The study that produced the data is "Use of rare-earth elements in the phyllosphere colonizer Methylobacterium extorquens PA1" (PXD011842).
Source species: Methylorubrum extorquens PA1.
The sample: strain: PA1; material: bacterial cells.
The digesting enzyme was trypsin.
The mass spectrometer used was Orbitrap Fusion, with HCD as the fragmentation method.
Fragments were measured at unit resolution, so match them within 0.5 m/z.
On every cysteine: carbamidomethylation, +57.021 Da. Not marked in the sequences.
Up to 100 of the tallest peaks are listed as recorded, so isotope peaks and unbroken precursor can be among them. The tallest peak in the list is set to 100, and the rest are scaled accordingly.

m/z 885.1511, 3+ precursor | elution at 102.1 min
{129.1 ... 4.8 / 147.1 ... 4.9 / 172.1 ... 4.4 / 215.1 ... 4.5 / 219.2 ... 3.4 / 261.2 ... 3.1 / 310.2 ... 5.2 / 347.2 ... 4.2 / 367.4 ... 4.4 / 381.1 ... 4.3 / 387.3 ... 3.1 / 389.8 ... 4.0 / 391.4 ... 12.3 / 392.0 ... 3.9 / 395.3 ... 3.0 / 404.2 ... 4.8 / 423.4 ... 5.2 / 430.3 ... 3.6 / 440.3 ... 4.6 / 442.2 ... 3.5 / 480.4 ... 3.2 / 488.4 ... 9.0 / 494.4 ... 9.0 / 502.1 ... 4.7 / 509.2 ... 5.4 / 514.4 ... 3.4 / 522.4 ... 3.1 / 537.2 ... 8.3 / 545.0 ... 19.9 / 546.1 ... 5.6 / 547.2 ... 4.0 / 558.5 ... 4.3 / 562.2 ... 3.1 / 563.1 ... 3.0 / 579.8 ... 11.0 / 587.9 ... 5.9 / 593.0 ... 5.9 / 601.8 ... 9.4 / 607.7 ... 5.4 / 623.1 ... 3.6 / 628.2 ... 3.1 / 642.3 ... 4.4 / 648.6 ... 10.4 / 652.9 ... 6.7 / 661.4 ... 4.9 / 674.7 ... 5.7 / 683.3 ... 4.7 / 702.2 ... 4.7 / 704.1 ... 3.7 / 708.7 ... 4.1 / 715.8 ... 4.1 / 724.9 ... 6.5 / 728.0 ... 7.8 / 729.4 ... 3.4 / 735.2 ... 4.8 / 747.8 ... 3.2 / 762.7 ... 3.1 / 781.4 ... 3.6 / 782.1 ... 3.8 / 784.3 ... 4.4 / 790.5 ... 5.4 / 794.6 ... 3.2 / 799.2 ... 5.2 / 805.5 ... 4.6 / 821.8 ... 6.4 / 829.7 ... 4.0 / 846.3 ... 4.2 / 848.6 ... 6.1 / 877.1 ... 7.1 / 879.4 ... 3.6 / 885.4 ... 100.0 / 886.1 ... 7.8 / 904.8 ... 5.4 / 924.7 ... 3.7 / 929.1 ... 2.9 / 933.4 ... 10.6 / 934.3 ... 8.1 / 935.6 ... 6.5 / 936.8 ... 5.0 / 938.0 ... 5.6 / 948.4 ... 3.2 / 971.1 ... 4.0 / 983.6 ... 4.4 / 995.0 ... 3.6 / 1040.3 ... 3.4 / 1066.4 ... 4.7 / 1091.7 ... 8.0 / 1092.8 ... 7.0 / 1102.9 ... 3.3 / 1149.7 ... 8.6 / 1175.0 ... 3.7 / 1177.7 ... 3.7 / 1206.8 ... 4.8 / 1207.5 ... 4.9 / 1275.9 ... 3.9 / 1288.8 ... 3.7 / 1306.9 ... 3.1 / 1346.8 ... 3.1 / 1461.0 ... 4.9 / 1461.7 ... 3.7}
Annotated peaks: {"147.1": "y1 +K", "391.4": "y3 +PF", "648.6": "y6 +GSL", "848.6": "y8 +SI", "935.6": "y9 +S", "1091.7": "y11 +GV", "1206.8": "y12 +D", "1149.7": "y23++", "488.4": "b10++", "545.0": "b11++ +L", "601.8": "b12++ +L", "724.9": "b14++ +FV", "782.1": "b15++ +D", "790.5": "b8-NH3", "514.4": "a5", "879.4": "precursor-H2O+++", "936.8": "y9 M+1", "1092.8": "y11 M+1"}
Peptide call: (carb)-KAIDAAGHPALLFVDGVSSIGSLPFK
Conf.: 50%
Other possibilities: anything else, probability 50%
Measured neutral mass: 2652.431 Da